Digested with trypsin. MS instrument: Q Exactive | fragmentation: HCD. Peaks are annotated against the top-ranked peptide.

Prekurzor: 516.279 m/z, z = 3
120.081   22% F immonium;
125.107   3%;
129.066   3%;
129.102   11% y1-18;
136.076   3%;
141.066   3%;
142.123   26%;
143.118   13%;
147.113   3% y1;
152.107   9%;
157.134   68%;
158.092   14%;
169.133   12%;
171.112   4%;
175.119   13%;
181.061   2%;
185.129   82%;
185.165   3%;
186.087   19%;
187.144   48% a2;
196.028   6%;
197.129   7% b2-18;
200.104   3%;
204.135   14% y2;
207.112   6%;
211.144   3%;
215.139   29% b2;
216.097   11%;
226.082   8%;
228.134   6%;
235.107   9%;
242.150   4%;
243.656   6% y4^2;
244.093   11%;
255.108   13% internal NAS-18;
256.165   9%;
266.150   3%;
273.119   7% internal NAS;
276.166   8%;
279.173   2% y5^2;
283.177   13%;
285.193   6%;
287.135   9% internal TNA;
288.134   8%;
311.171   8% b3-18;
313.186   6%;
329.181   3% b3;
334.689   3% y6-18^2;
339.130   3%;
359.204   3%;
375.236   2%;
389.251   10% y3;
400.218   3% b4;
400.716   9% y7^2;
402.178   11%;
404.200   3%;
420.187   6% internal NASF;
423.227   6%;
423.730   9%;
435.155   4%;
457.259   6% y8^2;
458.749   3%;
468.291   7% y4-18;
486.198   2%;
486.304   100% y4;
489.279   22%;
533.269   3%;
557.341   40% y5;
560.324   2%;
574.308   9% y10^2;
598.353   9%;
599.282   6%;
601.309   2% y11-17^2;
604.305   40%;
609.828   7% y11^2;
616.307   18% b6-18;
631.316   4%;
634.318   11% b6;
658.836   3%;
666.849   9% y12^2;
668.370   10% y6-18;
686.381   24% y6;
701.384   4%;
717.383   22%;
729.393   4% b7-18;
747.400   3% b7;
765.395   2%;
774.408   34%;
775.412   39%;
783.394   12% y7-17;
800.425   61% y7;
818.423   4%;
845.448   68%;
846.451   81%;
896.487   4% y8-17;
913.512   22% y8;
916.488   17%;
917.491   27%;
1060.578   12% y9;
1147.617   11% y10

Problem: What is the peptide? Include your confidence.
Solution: LTNASFINEAPK[Carbamidomethyl]GK
ID confidence: 90%

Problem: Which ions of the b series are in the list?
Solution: b2, b3, b4, b6 and b7.

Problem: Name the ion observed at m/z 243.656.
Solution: The signal at m/z 243.656 corresponds to y4^2, namely the last 4 residues (PKGK), charge 2+.

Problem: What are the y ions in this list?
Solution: y1, y2, y3, y4, y5, y6, y7, y8, y9, y10, y11 and y12.